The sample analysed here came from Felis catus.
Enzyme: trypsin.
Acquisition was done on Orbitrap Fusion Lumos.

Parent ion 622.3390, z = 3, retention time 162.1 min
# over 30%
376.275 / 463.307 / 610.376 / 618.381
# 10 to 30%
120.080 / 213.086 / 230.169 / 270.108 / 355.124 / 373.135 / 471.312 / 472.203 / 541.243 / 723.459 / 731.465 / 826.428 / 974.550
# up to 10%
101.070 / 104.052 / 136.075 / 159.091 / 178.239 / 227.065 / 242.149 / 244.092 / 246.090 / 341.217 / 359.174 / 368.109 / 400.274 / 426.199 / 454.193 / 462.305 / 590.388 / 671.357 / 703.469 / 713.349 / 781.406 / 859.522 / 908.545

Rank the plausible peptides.
1. EDQVIQLMNAIFSK(+229.16)	99%

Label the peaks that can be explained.
610.376: y3
463.307: y2
376.275: y1
120.080: imm(F)
355.124: b3-18
230.169: whole tag
723.459: y4
373.135: b3
826.428: b7
472.203: b4
454.193: b4-18
244.092: int DQ
104.052: imm(M)
242.149: int IQ
101.070: imm(Q)
227.065: b2-18
713.349: b6
246.090: int MN
908.545: y6
359.174: int LMN
341.217: int QVI

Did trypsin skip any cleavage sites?
No missed cleavages.

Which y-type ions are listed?
y1, y2, y3, y4 and y6.

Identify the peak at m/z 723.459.
Ion: y4. m/z: 723.459. Corresponds to the last 4 residues (IFSK), charge 1+.